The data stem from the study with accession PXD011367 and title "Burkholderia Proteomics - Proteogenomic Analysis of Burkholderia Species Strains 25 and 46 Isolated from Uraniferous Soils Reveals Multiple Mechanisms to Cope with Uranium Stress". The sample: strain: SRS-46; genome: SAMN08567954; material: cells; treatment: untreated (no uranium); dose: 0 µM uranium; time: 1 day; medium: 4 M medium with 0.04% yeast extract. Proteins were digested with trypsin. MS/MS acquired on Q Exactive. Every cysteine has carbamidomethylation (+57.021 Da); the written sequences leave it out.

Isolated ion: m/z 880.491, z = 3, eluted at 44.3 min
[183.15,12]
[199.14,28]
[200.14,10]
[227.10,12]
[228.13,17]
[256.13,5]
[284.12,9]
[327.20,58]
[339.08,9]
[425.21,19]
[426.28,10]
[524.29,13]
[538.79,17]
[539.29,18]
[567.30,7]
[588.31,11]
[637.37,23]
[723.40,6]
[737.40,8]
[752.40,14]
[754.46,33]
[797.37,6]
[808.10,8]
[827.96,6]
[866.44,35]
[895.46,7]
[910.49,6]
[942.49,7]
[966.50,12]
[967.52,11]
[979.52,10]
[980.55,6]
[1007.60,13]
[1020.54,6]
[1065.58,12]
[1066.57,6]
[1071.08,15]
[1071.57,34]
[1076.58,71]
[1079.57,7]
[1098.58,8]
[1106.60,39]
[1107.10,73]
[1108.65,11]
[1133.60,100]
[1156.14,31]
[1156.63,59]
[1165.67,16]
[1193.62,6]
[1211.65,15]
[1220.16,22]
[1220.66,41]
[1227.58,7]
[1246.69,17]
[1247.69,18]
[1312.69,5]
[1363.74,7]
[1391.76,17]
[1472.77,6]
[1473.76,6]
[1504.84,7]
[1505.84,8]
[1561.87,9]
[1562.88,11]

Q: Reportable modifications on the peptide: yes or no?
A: No, there is none to report.

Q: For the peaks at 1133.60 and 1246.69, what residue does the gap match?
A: A difference of 113.09 is observed; it matches leucine or isoleucine (L/I), residue mass 113.08.

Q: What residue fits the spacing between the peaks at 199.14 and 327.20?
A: The peaks are 128.06 apart, matching glutamine (Q) with residue mass 128.06.

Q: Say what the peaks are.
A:
425.21: y(3)
524.29: y(4)
637.37: y(5)
752.40: y(6)
866.44: y(7)
979.52: y(8)
1076.58: y(9)
538.79: y(9)++
1133.60: y(10)
567.30: y(10)++
1246.69: y(11)
1472.77: y(13)
199.14: b(2)
327.20: b(3)
754.46: b(7)
1098.58: y(21)-H2O++
200.14: internal VQ-CO
227.10: internal PE
228.13: internal VQ
256.13: internal PGT
284.12: internal GPE
539.29: y(9)++ M+1
1247.69: y(11) M+1
1473.76: y(13) M+1

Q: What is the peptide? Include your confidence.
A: VVQVATRPGTTGPEIGPINDLVSYR
Confidence in the match: 90%
Alternatives: none close

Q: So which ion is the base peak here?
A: m/z 1133.60 = y(10); the last 10 residues (GPINDLVSYR), charge 1+.

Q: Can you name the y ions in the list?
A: y3, y4, y5, y6, y7, y8, y9, y10, y11 and y13.